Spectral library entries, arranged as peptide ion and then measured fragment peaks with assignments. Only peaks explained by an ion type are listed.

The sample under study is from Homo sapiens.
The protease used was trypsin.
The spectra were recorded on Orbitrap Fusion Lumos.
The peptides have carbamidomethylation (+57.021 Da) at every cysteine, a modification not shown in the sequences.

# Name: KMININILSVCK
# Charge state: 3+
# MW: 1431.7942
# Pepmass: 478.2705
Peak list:
129.1015,72 (y1-H2O)
130.0855,36 (y1-NH3)
147.1118,64 (y1)
307.1428,98 (y2)
470.2449,92 (b4-NH3)
487.2697,24 (b4)
493.2431,100 (y4)
572.3547,15 (a5)
600.3506,40 (b5)
606.3266,76 (y5)
697.3641,20 (b6-NH3)
714.3939,45 (b6)
827.4815,22 (b7)
Reliability: high, 99%

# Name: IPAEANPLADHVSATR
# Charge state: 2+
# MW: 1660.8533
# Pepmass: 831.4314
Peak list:
141.1014,6 (PA-CO internal)
169.0963,10 (PA internal)
175.1183,7 (y1)
183.1485,10 (a2)
201.0860,4 (AE internal)
211.1430,9 (b2)
212.1018,2 (NP internal)
264.1693,3 (b3-H2O)
272.1234,2 (AEA internal)
276.1665,2 (y2)
282.1814,6 (b3)
298.1392,24 (PAE internal)
347.2027,3 (y3)
369.1761,20 (PAEA internal)
383.2290,4 (a4)
411.2226,9 (b4)
434.2360,10 (y4)
454.2647,4 (a5)
482.2608,6 (b5)
483.2188,16 (PAEAN internal)
533.2997,6 (y5)
533.7850,9 (y10 2+)
568.3069,3 (a6)
579.2787,4 (b6-NH3)
590.8072,3 (y11 2+)
596.3021,11 (b6)
670.3626,39 (y6)
682.3384,2 (y13-NH3 2+)
690.8441,2 (y13 2+)
693.3578,2 (b7)
766.3853,6 (y15-NH3 2+)
774.8901,22 (y15 2+)
785.3902,16 (y7)
822.9161,4 (precursor-NH3 2+)
856.4258,21 (y8)
969.5120,9 (y9)
1048.5511,3 (y10-H2O)
1066.5614,100 (y10)
1129.5729,3 (b11)
1163.5895,4 (y11-NH3)
1180.6030,27 (y11)
1251.6390,19 (y12)
1380.6868,10 (y13)
1451.7224,15 (y14)
1548.7723,3 (y15)
1549.7729,4 (y15 M+1)
Reliability: high, 99%

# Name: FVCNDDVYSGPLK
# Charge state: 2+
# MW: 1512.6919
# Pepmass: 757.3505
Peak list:
129.1018,20 (y1-H2O)
130.0858,15 (y1-NH3)
133.0425,29 (immonium C(cam))
147.1122,33 (y1)
219.1488,100 (a2)
247.1439,20 (b2)
357.2498,21 (y3)
407.1725,8 (b3)
414.2716,34 (y4)
501.3027,51 (y5)
505.1345,12 (CNDD internal)
634.2863,10 (y11 2+)
664.3677,56 (y6)
763.4354,27 (y7)
878.4626,28 (y8)
993.4882,33 (y9)
1090.5010,9 (y10-NH3)
1107.5316,46 (y10)
1250.5348,20 (y11-NH3)
1267.5630,83 (y11)
Reliability: high, 99%

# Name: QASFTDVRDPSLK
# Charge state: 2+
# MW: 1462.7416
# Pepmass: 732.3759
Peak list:
129.1017,59 (y1-H2O)
130.0862,15 (y1-NH3)
147.1124,25 (y1)
172.1070,31 (a2)
182.0912,12 (b2-H2O)
200.1024,23 (b2)
260.1956,31 (y2)
444.2808,100 (y4)
632.8228,18 (y11 2+)
659.8333,16 (y12-NH3 2+)
723.3624,26 (precursor-H2O 2+)
723.8652,42 (precursor-NH3 2+)
814.4756,31 (y7)
1002.4608,19 (b9-H2O)
1003.4501,21 (b9-NH3)
1020.4689,63 (b9)
1030.5481,28 (y9)
1264.6409,38 (y11)
1300.6152,21 (b12-NH3)
Reliability: high, 98%